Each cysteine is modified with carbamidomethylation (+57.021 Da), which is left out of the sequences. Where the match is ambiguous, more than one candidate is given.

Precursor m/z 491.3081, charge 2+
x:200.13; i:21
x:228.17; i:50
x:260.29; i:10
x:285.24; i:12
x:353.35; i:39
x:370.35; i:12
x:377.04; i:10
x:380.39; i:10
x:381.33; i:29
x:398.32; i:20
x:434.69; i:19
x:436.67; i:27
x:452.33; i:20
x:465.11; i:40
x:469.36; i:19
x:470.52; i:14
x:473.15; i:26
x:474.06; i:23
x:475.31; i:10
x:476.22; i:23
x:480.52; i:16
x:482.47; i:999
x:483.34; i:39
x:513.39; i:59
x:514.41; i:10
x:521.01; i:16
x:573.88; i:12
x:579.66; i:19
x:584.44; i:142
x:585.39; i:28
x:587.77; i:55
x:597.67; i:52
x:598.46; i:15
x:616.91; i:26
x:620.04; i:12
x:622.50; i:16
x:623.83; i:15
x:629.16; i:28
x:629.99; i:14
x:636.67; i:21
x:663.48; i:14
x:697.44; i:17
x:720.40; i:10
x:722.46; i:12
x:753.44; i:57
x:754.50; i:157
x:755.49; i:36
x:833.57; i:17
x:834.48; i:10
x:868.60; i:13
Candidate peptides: {"INGLAPGVIK": "99%"}
Molecular formula: C45H80N12O12 | Share of listed intensity explained: 65% | Bonds covered: 3 of 9 | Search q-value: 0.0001 | Observed mass: 980.602 Da
Annotation:
x:200.13; i:21; annotation:a2
x:228.17; i:50; annotation:b2
x:260.29; i:10; annotation:?
x:285.24; i:12; annotation:?
x:353.35; i:39; annotation:?
x:370.35; i:12; annotation:?
x:377.04; i:10; annotation:?
x:380.39; i:10; annotation:?
x:381.33; i:29; annotation:b4-NH3
x:398.32; i:20; annotation:?
x:434.69; i:19; annotation:?
x:436.67; i:27; annotation:?
x:452.33; i:20; annotation:b5-NH3
x:465.11; i:40; annotation:?
x:469.36; i:19; annotation:?
x:470.52; i:14; annotation:?
x:473.15; i:26; annotation:?
x:474.06; i:23; annotation:?
x:475.31; i:10; annotation:?
x:476.22; i:23; annotation:?
x:480.52; i:16; annotation:?
x:482.47; i:999; annotation:p-H2O^2
x:483.34; i:39; annotation:?
x:513.39; i:59; annotation:y5
x:514.41; i:10; annotation:y5 13C
x:521.01; i:16; annotation:?
x:573.88; i:12; annotation:?
x:579.66; i:19; annotation:?
x:584.44; i:142; annotation:y6
x:585.39; i:28; annotation:y6 13C
x:587.77; i:55; annotation:?
x:597.67; i:52; annotation:?
x:598.46; i:15; annotation:?
x:616.91; i:26; annotation:?
x:620.04; i:12; annotation:?
x:622.50; i:16; annotation:?
x:623.83; i:15; annotation:?
x:629.16; i:28; annotation:?
x:629.99; i:14; annotation:?
x:636.67; i:21; annotation:?
x:663.48; i:14; annotation:?
x:697.44; i:17; annotation:?
x:720.40; i:10; annotation:?
x:722.46; i:12; annotation:?
x:753.44; i:57; annotation:?
x:754.50; i:157; annotation:y8
x:755.49; i:36; annotation:y8 13C
x:833.57; i:17; annotation:?
x:834.48; i:10; annotation:?
x:868.60; i:13; annotation:?

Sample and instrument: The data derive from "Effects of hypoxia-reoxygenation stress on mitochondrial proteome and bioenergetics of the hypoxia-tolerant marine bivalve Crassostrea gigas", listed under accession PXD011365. Source organism: Magallana gigas. Sample conditions: material: gill mitochondria; extract: phosphoprotein-enriched mitochondrial proteins. The digesting enzyme was trypsin. The fragment scans are low resolution (about ±0.5 m/z).